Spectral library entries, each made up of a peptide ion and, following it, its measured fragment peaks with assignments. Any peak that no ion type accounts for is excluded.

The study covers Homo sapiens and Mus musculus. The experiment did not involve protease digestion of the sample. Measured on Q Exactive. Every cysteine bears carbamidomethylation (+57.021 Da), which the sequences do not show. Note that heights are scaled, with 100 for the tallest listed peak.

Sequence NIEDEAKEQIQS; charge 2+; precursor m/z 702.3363
- 101.0704  8 [imm(Q)]
- 102.0554  4 [imm(E)]
- 106.0502  3 [y1]
- 200.1393  100 [a2]
- 211.1073  3 [b2-17]
- 216.0979  23 [y2-18]
- 217.0815  15 [y2-17]
- 228.1340  33 [b2]
- 234.1082  17 [y2]
- 242.1491  3 [int QI]
- 245.0767  2 [int ED]
- 347.1912  3 [y3]
- 357.1763  6 [b3]
- 370.2079  4 [int QIQ]
- 371.1905  4 [int EQI]
- 374.1176  2 [int EDE]
- 499.2880  4 [int KEQI]
- 529.2433  4 [b9^2+]
- 732.3817  7 [y6]
- 803.4309  5 [y7]
- 915.4380  4 [y8-17]
- 929.4133  3 [b8]
- 1040.4490  5 [b9-17]
- 1047.4847  11 [y9]
- 1057.4768  13 [b9]
- 1158.5221  7 [y10-18]
- 1170.5533  15 [b10]
- 1176.5437  22 [y10]
Confidence in the match: 99%